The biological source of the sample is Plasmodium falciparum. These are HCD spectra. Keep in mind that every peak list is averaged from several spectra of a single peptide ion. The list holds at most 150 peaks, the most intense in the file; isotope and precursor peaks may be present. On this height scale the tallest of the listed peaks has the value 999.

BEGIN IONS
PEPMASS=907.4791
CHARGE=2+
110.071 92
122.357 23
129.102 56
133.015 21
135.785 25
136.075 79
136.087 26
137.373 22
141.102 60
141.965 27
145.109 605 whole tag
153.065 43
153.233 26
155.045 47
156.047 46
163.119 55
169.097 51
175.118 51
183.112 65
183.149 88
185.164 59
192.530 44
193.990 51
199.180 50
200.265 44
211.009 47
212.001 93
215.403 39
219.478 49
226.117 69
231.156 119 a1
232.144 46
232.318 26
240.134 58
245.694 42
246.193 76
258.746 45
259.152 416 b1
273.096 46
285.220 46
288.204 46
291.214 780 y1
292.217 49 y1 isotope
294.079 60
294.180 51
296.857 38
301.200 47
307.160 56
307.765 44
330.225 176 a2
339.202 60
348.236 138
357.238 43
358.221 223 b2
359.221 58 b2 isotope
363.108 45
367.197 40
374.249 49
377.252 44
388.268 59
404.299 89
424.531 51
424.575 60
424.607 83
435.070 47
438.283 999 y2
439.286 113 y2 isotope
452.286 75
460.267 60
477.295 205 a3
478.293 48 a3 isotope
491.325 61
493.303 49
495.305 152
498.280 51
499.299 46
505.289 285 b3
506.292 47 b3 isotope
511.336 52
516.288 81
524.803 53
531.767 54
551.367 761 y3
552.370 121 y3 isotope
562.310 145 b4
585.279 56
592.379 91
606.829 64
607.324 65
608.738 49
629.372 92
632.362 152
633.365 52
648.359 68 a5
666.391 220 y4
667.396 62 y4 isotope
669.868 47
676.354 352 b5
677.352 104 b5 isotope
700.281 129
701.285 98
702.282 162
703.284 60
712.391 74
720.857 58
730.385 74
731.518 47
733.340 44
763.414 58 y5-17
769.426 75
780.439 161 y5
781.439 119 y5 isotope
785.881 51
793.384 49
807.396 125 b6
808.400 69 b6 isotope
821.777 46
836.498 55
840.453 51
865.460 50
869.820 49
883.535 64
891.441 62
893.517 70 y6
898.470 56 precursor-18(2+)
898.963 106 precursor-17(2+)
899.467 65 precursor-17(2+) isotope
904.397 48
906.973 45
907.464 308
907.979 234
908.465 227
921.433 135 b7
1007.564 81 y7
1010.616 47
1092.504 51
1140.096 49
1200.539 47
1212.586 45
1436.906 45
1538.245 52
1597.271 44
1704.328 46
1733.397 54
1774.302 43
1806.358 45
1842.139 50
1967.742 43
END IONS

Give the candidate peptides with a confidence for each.
[+144.1021]-NVFGNMNLNDIFK[+144.1021] - secure, 99%

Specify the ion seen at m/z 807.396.
For m/z 807.396, the assignment is b6: the first 6 residues (NVFGNM), charge 1+.

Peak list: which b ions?
b1, b2, b3, b4, b5, b6 and b7.

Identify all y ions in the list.
y1, y2, y3, y4, y5, y6 and y7.